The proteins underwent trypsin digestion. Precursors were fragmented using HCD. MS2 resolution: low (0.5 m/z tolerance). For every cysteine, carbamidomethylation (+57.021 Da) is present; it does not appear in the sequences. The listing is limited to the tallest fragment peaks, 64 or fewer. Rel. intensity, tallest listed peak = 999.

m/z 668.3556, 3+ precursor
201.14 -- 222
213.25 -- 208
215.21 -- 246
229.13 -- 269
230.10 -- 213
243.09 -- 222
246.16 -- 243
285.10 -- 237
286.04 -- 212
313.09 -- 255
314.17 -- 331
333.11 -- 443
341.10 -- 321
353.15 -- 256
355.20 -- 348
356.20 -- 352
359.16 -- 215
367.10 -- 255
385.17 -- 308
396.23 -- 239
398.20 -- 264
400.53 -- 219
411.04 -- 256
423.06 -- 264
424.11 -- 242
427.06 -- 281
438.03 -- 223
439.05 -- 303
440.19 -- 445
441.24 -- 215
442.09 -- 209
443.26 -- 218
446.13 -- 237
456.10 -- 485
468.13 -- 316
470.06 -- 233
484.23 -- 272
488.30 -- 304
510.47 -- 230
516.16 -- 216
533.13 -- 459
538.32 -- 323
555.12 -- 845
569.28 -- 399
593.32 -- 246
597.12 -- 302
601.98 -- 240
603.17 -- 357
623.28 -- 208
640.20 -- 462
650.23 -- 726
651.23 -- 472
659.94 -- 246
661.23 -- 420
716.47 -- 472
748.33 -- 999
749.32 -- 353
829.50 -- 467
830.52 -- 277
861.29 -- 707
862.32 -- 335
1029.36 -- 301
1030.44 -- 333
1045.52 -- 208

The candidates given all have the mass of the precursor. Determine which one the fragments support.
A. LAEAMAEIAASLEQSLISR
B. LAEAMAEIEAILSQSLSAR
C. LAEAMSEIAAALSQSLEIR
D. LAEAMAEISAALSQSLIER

Pick B, LAEAMAEIEAILSQSLSAR. The b and y ion matches total 6 for A, 14 for B, 4 for C and 5 for D.

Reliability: secure, 99%
Annotation: 229.13 -> y2-NH3, 246.16 -> y2, 314.17 -> b3, 333.11 -> y3, 367.10 -> b4-H2O, 385.17 -> b4, 446.13 -> y4, 516.16 -> b5, 533.13 -> y5, 661.23 -> y6, 748.33 -> y7, 749.32 -> y7 iso1, 829.50 -> b8, 830.52 -> b8 iso1, 861.29 -> y8, 862.32 -> y8 iso1, 1029.36 -> b10, 1045.52 -> y10